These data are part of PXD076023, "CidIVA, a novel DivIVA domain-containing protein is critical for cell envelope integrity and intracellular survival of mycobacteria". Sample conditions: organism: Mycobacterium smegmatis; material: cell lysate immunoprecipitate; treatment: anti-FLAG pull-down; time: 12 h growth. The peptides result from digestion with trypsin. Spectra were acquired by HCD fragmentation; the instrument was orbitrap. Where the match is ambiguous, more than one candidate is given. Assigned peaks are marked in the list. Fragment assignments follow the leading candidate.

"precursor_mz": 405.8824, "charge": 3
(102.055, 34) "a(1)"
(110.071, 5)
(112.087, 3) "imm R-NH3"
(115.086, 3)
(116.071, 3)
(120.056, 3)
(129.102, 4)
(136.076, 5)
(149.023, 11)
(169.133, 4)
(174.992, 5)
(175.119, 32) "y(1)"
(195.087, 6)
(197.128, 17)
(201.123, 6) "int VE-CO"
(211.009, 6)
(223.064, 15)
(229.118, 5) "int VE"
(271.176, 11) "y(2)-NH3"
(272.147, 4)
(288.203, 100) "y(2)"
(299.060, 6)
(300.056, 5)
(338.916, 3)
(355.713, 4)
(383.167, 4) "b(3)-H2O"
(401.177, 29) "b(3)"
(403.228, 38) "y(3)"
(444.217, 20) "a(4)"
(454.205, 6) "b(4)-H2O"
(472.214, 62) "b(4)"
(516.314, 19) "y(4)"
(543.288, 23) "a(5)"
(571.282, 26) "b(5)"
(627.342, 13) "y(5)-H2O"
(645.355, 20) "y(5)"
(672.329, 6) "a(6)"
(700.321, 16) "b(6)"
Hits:
1. ERDAVELDLR	99%
Formula: C50H86N16O19
Calculated monoisotopic mass: 1214.6255 Da
Intensity explained: 81%
Bonds covered: 7 of 9
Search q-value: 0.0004
Precursor neutral mass: 1214.625 Da